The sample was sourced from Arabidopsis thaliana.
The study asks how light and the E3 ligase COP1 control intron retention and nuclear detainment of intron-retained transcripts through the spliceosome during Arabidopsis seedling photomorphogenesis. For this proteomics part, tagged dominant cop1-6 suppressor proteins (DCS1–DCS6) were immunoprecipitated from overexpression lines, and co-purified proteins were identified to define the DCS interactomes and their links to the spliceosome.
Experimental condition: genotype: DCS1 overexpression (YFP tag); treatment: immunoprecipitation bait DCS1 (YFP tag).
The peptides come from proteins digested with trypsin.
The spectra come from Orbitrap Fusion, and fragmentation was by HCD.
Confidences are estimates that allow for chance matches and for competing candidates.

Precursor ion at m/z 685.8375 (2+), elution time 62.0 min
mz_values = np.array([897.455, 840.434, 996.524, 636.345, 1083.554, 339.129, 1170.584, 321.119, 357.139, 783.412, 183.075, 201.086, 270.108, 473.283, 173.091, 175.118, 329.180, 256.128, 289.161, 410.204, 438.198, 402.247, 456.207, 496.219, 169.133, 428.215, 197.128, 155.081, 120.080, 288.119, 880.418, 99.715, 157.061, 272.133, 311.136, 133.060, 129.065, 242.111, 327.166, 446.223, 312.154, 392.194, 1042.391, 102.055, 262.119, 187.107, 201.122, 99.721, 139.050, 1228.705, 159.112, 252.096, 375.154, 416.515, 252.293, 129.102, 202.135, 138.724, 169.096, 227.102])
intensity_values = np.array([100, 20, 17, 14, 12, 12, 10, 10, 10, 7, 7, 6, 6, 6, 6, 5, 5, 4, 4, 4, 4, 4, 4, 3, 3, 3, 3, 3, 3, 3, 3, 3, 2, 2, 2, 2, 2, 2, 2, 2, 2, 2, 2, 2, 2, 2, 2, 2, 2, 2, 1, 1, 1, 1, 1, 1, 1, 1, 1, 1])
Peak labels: a1 = 102.055, imm(F) = 120.080, internal-SV-28 = 159.112, internal-SV-18 = 169.096, a2 = 173.091, y1 = 175.118, b2-18 = 183.075, internal-SV = 187.107, b2 = 201.086, internal-GGF = 262.119, b3-18 = 270.108, y2-17 = 272.133, b3 = 288.119, y2 = 289.161, internal-FY = 311.136, b4-18 = 357.139, b4 = 375.154, y3 = 402.247, b5-18 = 456.207, y4 = 473.283, y5 = 636.345, y6 = 783.412, y7 = 840.434, y8 = 897.455, y9 = 996.524, y10 = 1083.554, y11 = 1170.584
Best candidate: EASSVGGFYAINR
Match confidence: very high
PTMs: none
Chemical formula: C60H91N17O20
Error: -1.6 ppm
Matched intensity: 74%
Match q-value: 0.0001
Order taken from the database: E1-A2